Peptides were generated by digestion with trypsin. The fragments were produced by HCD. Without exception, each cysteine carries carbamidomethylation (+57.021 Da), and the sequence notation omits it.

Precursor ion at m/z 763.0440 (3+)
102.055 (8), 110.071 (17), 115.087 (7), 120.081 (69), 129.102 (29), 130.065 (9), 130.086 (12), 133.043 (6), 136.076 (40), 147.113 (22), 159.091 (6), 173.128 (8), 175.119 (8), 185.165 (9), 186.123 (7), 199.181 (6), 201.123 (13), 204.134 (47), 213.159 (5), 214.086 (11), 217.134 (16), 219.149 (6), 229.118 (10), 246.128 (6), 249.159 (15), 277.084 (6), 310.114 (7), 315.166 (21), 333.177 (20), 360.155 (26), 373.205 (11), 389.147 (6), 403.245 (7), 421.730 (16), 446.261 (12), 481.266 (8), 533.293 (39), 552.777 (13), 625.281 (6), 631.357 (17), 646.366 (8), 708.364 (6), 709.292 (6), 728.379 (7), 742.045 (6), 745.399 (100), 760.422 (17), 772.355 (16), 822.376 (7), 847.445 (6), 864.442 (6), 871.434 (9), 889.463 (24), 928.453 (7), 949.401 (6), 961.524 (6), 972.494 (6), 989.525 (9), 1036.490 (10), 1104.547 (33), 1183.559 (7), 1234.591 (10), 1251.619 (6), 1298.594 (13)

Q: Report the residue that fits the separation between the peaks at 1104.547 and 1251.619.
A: The distance between the peaks is 147.072, which fits the residue mass of phenylalanine (F), 147.068.

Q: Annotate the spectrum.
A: 147.113 (y1), 204.134 (y2), 333.177 (y3), 446.261 (y4), 533.293 (y5), 760.422 (y7), 889.463 (y8), 1036.490 (y9), 1183.559 (y10), 1298.594 (y11), 403.245 (b3), 631.357 (b5), 745.399 (b6), 373.205 (b6(2+)), 421.730 (b7(2+)), 989.525 (b8), 1104.547 (b9), 552.777 (b9(2+)), 1251.619 (b10), 129.102 (y1-H2O), 130.086 (y1-NH3), 186.123 (y2-H2O), 315.166 (y3-H2O), 728.379 (b6-NH3), 972.494 (b8-NH3), 1234.591 (b10-NH3), 219.149 (a2), 961.524 (a8), 173.128 (int(IS-CO)), 201.123 (int(IS)), 229.118 (int(VE)), 277.084 (int(M[Oxidation]E)), 360.155 (int(PFD)), 102.055 (imm(E)), 120.081 (imm(F))

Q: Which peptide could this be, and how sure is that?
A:
* VFRVENPFDFM[Oxidation]ENISLEGK - very strong, 99%